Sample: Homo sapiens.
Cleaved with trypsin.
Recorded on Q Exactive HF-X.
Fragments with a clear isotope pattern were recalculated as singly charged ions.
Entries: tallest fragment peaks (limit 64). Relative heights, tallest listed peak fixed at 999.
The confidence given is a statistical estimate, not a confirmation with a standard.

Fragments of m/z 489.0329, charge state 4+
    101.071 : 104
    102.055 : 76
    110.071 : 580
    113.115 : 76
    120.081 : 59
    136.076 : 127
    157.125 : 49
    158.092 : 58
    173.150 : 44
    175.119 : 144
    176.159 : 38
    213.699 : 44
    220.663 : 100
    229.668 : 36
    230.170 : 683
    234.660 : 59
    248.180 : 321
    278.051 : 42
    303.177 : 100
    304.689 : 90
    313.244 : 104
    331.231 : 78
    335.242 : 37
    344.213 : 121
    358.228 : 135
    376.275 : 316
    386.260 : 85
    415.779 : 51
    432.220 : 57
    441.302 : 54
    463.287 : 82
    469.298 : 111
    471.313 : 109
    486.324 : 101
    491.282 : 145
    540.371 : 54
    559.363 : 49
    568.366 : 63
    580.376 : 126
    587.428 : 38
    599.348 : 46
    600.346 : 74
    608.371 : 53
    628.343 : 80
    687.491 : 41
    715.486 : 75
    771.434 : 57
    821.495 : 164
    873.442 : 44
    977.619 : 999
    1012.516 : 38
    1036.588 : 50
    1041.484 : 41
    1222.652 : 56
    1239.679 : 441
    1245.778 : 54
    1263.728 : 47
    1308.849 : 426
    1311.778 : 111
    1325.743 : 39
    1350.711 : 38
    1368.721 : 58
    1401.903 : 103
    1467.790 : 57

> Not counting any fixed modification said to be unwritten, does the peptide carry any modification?
Yes, the peptide is modified: a TMT 6/10/11-plex tag on K2.

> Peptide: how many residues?
15 residues.

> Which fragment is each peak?
y1 +R = 175.119 | y3 +GA = 303.177 | y4 +E = 432.220 | y8 = 873.442 | y11 +PLR = 1239.679 | y12 +E = 1368.721 | y13 +V = 1467.790 | b2 +QK[+229.1629] = 486.324 | y1-NH3 = 158.092 | y9-NH3 = 1012.516 | y11-NH3 = 1222.652 | y12-H2O = 1350.711 | b2-NH3 = 469.298 | b2-H2O²⁺ = 234.660 | b3-NH3 = 568.366 | b9-NH3 = 1263.728 | a1 = 101.071 | imm. E = 102.055 | tag ion = 230.170

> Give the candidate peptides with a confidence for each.
1. QK[+229.1629]VEPLRAELQEGAR [confident]

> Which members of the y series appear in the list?
y1, y3, y4, y8, y11, y12 and y13.

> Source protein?
Apolipoprotein A-I (APOA1, P02647), residues 141 to 155.

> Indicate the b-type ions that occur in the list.
b2.

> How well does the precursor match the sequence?
We calculate m/z 489.0324, so the error is +1.0 ppm.